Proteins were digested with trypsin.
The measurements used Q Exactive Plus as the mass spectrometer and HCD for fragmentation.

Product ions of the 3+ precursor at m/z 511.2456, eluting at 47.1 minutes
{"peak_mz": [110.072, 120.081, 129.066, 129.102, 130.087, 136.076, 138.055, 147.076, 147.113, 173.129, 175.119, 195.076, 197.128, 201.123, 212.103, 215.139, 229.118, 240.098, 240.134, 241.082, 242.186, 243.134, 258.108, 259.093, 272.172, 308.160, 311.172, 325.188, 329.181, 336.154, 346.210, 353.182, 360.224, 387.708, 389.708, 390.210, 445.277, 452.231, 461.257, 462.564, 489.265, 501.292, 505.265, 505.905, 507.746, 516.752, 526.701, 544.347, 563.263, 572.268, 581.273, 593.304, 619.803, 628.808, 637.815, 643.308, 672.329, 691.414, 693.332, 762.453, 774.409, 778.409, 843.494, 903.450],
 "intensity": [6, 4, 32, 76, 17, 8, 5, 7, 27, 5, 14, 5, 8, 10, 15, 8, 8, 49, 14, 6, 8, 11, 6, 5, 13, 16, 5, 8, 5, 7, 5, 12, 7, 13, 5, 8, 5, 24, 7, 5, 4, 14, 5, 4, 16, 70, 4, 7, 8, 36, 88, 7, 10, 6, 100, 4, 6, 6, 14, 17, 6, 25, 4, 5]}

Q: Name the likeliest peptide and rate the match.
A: EQLEEEEREGGVK (prob. 99%)

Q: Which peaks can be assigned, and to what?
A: 129.102 (y1-H2O) | 130.087 (y1-NH3) | 147.113 (y1) | 215.139 (internal-LE-CO) | 240.098 (b2-H2O) | 241.082 (b2-NH3) | 243.134 (internal-LE) | 258.108 (b2) | 259.093 (internal-EE) | 353.182 (b3-H2O) | 360.224 (y4) | 387.708 (y7²⁺) | 452.231 (y8²⁺) | 489.265 (y5) | 507.746 (y9-H2O²⁺) | 516.752 (y9²⁺) | 572.268 (y10-H2O²⁺) | 581.273 (y10²⁺) | 628.808 (y11-H2O²⁺) | 637.815 (y11²⁺) | 693.332 (y12-NH3²⁺) | 774.409 (y7) | 903.450 (y8)

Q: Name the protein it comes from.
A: Girdin, isoform A (Girdin, Q9VZT7), residues 768 to 780.

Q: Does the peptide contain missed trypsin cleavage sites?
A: Yes: after R8 (1 in all).